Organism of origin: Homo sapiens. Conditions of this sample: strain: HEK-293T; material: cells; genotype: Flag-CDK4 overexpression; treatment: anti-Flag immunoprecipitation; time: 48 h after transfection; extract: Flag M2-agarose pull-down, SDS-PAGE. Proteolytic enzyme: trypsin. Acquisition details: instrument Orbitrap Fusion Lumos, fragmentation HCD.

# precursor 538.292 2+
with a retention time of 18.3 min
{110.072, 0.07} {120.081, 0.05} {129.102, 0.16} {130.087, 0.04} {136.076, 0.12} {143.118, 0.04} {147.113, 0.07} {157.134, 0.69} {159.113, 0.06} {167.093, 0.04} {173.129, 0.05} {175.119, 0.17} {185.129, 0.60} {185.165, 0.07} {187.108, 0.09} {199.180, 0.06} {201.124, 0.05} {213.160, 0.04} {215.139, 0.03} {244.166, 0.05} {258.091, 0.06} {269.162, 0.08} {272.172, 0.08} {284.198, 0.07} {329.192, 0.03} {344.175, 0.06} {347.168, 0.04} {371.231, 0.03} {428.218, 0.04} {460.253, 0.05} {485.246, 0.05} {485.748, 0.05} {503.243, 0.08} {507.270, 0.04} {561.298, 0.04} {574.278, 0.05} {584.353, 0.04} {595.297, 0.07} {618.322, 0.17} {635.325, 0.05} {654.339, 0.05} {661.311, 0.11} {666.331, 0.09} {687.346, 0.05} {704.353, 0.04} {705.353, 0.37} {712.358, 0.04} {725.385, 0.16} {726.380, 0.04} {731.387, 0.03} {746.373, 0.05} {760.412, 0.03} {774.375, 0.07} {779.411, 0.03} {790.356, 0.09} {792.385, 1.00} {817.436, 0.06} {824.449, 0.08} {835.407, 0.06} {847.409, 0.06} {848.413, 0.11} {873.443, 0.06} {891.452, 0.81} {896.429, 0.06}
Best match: AIVSSGTLGDR [secure, 99%]
Modified residues: none | Molecular formula: C44H78N14O17 | Intensity explained: 63% | Source protein: CCAAT/enhancer-binding protein zeta (CEBPZ, Q03701) | Location: 237-247 | Protein's organism: Homo sapiens | Precursor neutral mass: 1074.569 Da
Fragment assignments: a2+ at 157.134 | internal VS-CO at 159.113 | y1+ at 175.119 | b2+ at 185.129 | internal IV-CO at 185.165 | internal VS at 187.108 | internal IV at 213.160 | internal TL at 215.139 | b3+ at 284.198 | y7-H2O++ at 344.175 | y3+ at 347.168 | b4+ at 371.231 | y4+ at 460.253 | y5+ at 561.298 | y6+ at 618.322 | y7-H2O+ at 687.346 | y7+ at 705.353 | y8-H2O+ at 774.375 | y8+ at 792.385 | y9-H2O+ at 873.443 | y9+ at 891.452